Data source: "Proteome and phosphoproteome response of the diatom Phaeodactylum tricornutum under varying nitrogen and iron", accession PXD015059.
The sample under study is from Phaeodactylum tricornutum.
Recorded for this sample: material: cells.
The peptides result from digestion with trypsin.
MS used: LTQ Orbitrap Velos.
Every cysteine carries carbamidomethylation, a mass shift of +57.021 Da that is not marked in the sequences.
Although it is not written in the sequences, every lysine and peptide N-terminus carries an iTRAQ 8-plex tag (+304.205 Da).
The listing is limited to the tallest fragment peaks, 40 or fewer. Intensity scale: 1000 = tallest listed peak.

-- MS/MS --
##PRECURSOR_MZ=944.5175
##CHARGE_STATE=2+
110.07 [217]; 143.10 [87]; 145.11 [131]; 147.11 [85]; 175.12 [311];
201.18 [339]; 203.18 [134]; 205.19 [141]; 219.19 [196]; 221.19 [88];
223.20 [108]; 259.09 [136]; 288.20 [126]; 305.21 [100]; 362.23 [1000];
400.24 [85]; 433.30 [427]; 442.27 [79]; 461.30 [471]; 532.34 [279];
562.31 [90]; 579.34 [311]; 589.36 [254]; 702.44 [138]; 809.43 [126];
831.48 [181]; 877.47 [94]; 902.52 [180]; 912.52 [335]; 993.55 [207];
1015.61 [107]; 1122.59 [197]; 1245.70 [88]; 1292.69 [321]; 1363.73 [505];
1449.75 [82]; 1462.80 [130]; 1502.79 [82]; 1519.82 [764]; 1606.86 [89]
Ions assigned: {"y1 +R": 175.12, "y2 +L": 288.20, "b1 +G": 362.23, "b2 +V": 461.30, "b3 +A": 532.34, "b4 +G": 589.36, "b5 +L": 702.44, "b6 +E": 831.48, "b7 +A": 902.52, "b8 +I": 1015.61, "b10 +TE": 1245.70, "y4-CH4SO": 442.27, "y5-CH4SO": 579.34, "y7-CH4SO": 809.43, "y9-CH4SO": 993.55, "y10-CH4SO": 1122.59, "y12-CH4SO": 1292.69, "y13-CH4SO": 1363.73, "y14-CH4SO": 1462.80, "a2": 433.30, "precursor-CH4SO^2": 912.52, "H immonium": 110.07, "cleaved tag": 305.21}
Sequences that fit: {"GVAGLEAITEHAM(+15.99)LR": 0.99}
Modifications: oxidation on M13
Molecular formula: C74[13C]7H138N23[15N]O25S
Calculated mass: 1887.0191 Da
Precursor error: +0.7 ppm
Cleavages seen: 11 of 14
Order not shown by the fragments: T9-E10, H11-M13